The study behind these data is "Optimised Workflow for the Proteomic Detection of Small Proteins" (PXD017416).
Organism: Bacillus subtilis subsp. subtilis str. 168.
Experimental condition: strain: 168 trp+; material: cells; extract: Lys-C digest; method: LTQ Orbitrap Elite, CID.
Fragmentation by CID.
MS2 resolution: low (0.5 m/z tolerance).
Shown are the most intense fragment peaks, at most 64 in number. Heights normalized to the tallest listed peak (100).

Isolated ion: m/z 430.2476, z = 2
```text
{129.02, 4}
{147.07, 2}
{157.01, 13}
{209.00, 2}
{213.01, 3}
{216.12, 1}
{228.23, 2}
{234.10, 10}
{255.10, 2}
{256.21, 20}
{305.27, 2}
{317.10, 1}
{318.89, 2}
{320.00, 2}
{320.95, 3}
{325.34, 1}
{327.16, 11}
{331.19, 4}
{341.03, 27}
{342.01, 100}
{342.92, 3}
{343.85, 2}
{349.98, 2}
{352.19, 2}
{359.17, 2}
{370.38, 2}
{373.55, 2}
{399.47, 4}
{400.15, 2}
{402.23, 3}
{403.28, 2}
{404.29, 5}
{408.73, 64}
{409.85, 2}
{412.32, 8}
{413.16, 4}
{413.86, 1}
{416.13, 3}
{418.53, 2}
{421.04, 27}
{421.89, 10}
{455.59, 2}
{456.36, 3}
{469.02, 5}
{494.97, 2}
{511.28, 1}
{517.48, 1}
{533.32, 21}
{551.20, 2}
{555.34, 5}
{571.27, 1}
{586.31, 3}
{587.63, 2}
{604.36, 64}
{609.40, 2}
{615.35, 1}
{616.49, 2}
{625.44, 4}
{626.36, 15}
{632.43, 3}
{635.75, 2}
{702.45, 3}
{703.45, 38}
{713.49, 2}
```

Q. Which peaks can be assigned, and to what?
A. y2 +SK at 234.10, y4 +VA at 404.29, y5 +E at 533.32, y6 +A at 604.36, y7 +V at 703.45, b1 +(carb)-L at 157.01, b2 +V at 256.21, b3 +A at 327.16, b4 +E at 456.36, b5 +V at 555.34, b6 +A at 626.36, y6-H2O at 586.31, prec-H2O++ at 421.04

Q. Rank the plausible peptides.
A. (carb)-LVAEVASK
ID confidence: high, 85%

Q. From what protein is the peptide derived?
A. Chaperonin GroEL (groEL, P28598), residues 72 to 79.